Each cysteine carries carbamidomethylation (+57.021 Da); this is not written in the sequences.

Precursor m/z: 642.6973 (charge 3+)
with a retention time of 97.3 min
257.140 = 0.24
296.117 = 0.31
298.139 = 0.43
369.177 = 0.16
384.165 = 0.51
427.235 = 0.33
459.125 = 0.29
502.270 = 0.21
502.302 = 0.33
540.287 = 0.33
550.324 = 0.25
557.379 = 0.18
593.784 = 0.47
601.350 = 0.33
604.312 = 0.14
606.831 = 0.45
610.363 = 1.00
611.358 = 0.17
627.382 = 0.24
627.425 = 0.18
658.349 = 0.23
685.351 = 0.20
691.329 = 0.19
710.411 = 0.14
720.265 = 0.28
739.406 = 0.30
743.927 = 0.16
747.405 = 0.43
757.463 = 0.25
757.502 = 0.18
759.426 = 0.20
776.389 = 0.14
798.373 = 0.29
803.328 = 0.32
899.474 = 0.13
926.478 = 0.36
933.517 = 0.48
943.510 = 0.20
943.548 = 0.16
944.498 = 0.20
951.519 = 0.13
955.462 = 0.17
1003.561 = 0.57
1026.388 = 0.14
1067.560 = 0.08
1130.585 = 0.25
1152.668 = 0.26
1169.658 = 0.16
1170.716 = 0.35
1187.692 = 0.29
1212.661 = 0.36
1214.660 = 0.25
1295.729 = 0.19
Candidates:
1. KDPVGLFLLDNIVAHFK [0.90]
PTMs: none | Molecular formula: C92H144N22O23 | Mass error: -3.8 ppm | Explained intensity: 25% | Cleavages seen: 7 of 16 | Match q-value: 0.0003 | Observed mass: 1925.070 Da
Ion assignments:
| m/z | ion |
|---|---|
| 369.177 | internal DPVG |
| 502.270 | y4 |
| 601.350 | y5 |
| 606.831 | b11 2+ |
| 610.363 | b6 |
| 739.406 | b7-H2O |
| 743.927 | y13 2+ |
| 926.478 | y8-NH3 |
| 943.510 | y8 |
| 1169.658 | y10 |
| 1212.661 | b11 |

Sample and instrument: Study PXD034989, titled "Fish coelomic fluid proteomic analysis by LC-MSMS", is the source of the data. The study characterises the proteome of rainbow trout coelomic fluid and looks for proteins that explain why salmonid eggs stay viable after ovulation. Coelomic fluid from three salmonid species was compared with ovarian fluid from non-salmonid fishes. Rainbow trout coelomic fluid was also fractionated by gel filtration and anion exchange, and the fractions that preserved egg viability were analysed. Digestion: trypsin. The peptides were measured on timsTOF Pro.